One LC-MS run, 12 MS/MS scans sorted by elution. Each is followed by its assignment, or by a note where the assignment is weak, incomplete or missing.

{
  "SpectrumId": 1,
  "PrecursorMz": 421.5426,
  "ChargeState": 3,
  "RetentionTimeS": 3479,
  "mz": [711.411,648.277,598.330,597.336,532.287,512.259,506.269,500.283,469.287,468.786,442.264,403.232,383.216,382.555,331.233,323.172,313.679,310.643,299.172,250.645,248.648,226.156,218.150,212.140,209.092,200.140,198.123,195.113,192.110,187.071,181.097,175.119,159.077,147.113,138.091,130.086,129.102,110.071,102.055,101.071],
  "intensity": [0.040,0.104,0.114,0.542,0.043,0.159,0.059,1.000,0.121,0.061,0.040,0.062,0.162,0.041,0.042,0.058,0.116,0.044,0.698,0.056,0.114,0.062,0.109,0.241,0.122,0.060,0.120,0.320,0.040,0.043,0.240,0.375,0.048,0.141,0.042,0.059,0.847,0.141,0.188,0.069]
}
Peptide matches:
1. AKTS(+79.97)PTPPVER | fair
2. AKT(+79.97)SPTPPVER | speculative
3. AKTSPT(+79.97)PPVER | speculative
Matched peaks for the first candidate:
ion	m/z
y4	500.28
y5++	299.17
y5	597.34
y1	175.12
internal PP	195.11
immonium E	102.06
b6-H2O	648.28
y3	403.23
b2	200.14
y4++	250.65

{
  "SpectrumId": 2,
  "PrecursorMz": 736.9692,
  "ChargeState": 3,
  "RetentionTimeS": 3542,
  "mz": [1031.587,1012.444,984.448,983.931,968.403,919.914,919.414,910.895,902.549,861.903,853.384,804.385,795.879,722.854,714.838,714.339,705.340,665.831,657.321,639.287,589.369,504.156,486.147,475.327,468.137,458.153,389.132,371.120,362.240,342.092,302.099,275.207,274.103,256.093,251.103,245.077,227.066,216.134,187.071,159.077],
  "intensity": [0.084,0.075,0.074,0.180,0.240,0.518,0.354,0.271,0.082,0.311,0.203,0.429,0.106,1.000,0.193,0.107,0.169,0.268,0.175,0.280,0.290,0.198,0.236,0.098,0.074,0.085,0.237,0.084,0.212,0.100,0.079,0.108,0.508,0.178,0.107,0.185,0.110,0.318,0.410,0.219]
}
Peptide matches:
1. SGEDDYNS(+79.97)DDEANKNLSKK | firm
Matched peaks:
ion	m/z
y13-H3PO4++	722.85
y16-H3PO4++ isotope	919.91
b3	274.10
y14-H3PO4++	804.39
internal GE	187.07
y16-H3PO4++	919.41
internal SK	216.13
y15-H3PO4++	861.90
y5	589.37
y15++	910.90
y12-H3PO4++	665.83
y16++	968.40
b4	389.13
b5-H2O	486.15
internal GE-CO	159.08
y3	362.24
y14++	853.38
b5	504.16
internal ED	245.08
y17-H3PO4++	983.93
b3-H2O	256.09
internal ED-H2O	227.07
y2	275.21
y4	475.33
y9	1031.59
b4-H2O	371.12
y8	902.55
internal GED	302.10
y18-H3PO4++	1012.44

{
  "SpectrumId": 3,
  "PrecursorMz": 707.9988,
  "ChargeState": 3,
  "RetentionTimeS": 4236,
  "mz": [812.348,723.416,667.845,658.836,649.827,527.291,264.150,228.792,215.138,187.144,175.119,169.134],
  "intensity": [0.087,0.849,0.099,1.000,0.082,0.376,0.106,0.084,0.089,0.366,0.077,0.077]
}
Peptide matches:
1. TIAS(+79.97)RGSEEESTAPVPSAPR | speculative
2. TIASRGS(+79.97)EEESTAPVPSAPR | speculative
3. TIASRGSEEES(+79.97)TAPVPSAPR | speculative
4. T(+79.97)IASRGSEEESTAPVPSAPR | speculative
Matched peaks for the first candidate:
ion	m/z
y7	723.42
y5	527.29
a2	187.14
y5++	264.15
b2	215.14
y1	175.12

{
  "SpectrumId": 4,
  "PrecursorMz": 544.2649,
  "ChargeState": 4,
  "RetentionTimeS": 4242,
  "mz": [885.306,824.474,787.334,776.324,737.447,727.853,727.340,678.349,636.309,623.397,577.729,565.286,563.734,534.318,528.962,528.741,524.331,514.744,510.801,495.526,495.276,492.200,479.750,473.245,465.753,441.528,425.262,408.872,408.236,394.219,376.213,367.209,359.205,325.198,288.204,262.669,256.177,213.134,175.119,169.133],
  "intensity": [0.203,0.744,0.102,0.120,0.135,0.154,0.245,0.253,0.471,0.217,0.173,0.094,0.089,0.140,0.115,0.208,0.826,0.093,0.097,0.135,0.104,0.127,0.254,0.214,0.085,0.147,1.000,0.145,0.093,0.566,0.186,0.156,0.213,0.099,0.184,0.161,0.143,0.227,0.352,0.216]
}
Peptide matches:
1. RVS(+79.97)S(+79.97)PSSRHPVSNVVHIR | good
Matched peaks:
ion	m/z
y3	425.26
y4	524.33
y7	824.47
y1	175.12
b13-H3PO4++	727.34
y3++	213.13
y5	623.40
b9-H3PO4++	528.74
y2	288.20
b9++	577.73
y4++	262.67
b2	256.18
y6	737.45
b4-H3PO4	492.20
b13++	776.32
y14+++	528.96
b3-H3PO4	325.20
y9++	510.80
internal PSSRH	565.29
y3-NH3	408.24

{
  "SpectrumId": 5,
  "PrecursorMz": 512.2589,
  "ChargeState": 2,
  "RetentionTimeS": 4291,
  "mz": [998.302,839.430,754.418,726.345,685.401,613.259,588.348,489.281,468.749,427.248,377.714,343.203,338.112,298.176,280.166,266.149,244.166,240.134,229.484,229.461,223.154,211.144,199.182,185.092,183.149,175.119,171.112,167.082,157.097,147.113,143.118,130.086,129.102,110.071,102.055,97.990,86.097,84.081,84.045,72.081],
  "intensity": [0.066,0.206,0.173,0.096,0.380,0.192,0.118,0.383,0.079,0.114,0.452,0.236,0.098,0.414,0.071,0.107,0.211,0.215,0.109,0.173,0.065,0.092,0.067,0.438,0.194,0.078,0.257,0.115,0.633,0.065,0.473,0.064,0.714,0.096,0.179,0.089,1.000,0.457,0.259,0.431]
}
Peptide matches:
1. SPLITTS(+79.97)PK | tentative
2. SPLIT(+79.97)TSPK | speculative
3. SPLITT(+79.97)SPK | speculative
Matched peaks for the first candidate:
ion	m/z
immonium L/I	86.10
y1-H2O	129.10
a2	157.10
immonium K-NH3	84.08
b2	185.09
b3	298.18
y2	244.17
y7	839.43
y5	613.26
b2-H2O	167.08
y6	726.35
y8++	468.75
b3-H2O	280.17
y1	147.11
y1-NH3	130.09

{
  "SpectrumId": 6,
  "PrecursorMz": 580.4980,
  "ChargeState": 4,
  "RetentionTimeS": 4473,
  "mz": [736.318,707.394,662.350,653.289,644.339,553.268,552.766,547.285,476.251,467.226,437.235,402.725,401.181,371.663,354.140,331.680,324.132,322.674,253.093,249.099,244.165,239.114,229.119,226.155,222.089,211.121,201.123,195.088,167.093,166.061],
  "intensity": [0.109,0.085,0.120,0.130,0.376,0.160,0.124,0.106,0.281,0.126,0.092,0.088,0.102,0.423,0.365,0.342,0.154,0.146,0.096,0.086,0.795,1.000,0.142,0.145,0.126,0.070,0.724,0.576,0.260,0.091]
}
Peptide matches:
1. THDLEGTSFEHGEHPAYS(+79.97)PK | good
Matched peaks:
ion	m/z
b2	239.11
y2	244.17
internal DL-CO	201.12
internal HG	195.09
y6++	371.66
y6-H3PO4	644.34
b3	354.14
y4-H3PO4	476.25
internal HG-CO	167.09
y10-H3PO4++ isotope	553.27
internal EHG	324.13
y6-H3PO4++	322.67
y2-H2O	226.16
internal DL	229.12
b6	653.29
b4	467.23
y10-H3PO4++	552.77
y5-H3PO4	547.29
internal HD	253.09
a2	211.12

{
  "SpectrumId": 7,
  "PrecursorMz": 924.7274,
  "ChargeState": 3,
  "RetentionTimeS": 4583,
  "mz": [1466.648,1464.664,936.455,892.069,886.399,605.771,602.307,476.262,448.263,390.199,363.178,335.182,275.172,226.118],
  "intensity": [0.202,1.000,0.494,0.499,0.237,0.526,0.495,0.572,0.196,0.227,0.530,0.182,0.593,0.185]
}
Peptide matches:
1. GPAHIGS(+79.97)PSRST(+79.97)PAAETSFGAQDDGAK | tentative
2. GPAHIGS(+79.97)PS(+79.97)RSTPAAETSFGAQDDGAK | speculative
3. GPAHIGS(+79.97)PSRS(+79.97)TPAAETSFGAQDDGAK | speculative
Matched peaks for the first candidate:
ion	m/z
y15	1464.66
y3	275.17
b5	476.26
b4	363.18
b12-H3PO4++	605.77
precursor-H3PO4+++	892.07
b7-H3PO4	602.31
y4	390.20
b3	226.12
a4	335.18

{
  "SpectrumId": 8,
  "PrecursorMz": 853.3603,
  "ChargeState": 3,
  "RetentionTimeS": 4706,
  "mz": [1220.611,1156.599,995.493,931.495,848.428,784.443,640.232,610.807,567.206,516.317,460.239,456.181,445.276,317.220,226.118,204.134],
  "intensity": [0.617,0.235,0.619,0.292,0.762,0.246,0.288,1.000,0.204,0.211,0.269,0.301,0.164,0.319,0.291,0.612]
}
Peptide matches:
1. SNSNAGGS(+79.97)PDEQNPQFGM(+15.99)QAQLGK | speculative
2. SNS(+79.97)NAGGSPDEQNPQFGM(+15.99)QAQLGK | speculative
3. S(+79.97)NSNAGGSPDEQNPQFGM(+15.99)QAQLGK | speculative
Matched peaks for the first candidate:
ion	m/z
y11++	610.81
y8	848.43
y9	995.49
y11	1220.61
y2	204.13
y3	317.22
b5-H2O	456.18
y9-CH4SO	931.50
internal PQ	226.12
y5	516.32
y4	445.28

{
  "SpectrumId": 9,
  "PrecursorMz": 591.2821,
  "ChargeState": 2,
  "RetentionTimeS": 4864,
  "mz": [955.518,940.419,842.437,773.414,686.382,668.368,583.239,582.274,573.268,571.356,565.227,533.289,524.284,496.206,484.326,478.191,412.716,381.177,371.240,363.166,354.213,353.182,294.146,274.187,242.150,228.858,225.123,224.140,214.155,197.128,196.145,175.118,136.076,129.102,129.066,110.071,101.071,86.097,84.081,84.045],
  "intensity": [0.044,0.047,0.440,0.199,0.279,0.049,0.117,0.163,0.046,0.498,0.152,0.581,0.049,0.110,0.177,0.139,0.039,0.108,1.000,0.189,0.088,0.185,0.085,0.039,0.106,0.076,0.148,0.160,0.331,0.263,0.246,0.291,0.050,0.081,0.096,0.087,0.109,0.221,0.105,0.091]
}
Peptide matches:
1. QLS(+79.97)SDSLPVR | firm
Matched peaks:
ion	m/z
y3	371.24
y5	571.36
y8-H3PO4	842.44
a2	214.16
y1	175.12
y6	686.38
internal PV	197.13
immonium L/I	86.10
y7	773.41
y4	484.33
precursor-H2O++	582.27
b2-H2O	224.14
b2-NH3	225.12
a1	101.07
b2	242.15
immonium Q-NH3	84.05
y3-NH3	354.21
y6-H2O	668.37
y8	940.42
y9-H3PO4	955.52
y2	274.19

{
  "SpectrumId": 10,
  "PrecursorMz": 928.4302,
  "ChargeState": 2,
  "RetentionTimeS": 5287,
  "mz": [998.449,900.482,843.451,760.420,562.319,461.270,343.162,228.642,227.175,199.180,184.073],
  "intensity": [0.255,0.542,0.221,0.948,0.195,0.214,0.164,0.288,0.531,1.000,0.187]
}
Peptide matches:
1. ILENDLC(+57.02)GT(+79.97)PTTSNLK | good
Matched peaks:
ion	m/z
a2	199.18
y7	760.42
y9-H3PO4	900.48
b2	227.18
y9	998.45
y8-H3PO4	843.45
y4	461.27
y5	562.32
internal NDL	343.16

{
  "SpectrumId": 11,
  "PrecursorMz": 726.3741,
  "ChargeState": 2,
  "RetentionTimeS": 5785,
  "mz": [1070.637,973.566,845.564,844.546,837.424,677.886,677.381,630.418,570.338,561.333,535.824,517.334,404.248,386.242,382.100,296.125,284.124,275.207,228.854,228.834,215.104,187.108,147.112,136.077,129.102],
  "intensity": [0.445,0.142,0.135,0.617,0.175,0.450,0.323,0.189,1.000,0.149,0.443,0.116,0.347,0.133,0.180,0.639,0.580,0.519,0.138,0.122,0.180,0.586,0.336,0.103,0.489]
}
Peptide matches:
1. DVS(+79.97)PETLLIEKK | firm
Matched peaks:
ion	m/z
y10-H3PO4++	570.34
y7	844.55
a2	187.11
b3-H3PO4	284.12
y2	275.21
y1-H2O	129.10
precursor-H3PO4++ isotope	677.89
y9	1070.64
y9++	535.82
y3	404.25
y1	147.11
precursor-H3PO4++	677.38
y5	630.42
b3	382.10
b2	215.10
b8-H3PO4	837.42
y3-H2O	386.24
y4	517.33

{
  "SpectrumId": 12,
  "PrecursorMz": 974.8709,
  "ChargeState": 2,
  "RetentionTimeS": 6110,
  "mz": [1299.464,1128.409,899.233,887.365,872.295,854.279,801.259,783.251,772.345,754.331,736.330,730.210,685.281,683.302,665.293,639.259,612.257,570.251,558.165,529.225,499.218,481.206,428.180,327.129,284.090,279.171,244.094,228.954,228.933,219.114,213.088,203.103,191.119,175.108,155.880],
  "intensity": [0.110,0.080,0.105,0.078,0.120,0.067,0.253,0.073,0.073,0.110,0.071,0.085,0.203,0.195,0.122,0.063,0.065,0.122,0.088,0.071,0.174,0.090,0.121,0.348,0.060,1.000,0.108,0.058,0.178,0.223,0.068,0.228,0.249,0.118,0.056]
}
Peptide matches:
1. TTPDNTAADS(+79.97)DEEGDAFL | good
Matched peaks:
ion	m/z
y2	279.17
internal PDN	327.13
b2	203.10
b7-H2O	683.30
internal PDNTAA	570.25
internal TPDN	428.18
a2	175.11
b8-H2O	754.33
internal GDA	244.09
b9	887.37
b8	772.35
b5	529.23
b6-H2O	612.26

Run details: The sample analysed here came from Caenorhabditis elegans. Young adult worms sonicated in PTS buffer; biotinylated proteins enriched on streptavidin agarose; reduced, alkylated, trypsin digested, detergent removed, C18 desalted. Sample details: material: whole animals, neuronal proteins labelled by TurboID; genotype: pan-neuronal pkc-1(A160E) gain of function; pan-neuronal TurboID; time: young adult; extract: streptavidin-enriched proteins, phosphopeptides. The proteins underwent trypsin digestion. Note that the data were acquired on Q Exactive HF with HCD fragmentation.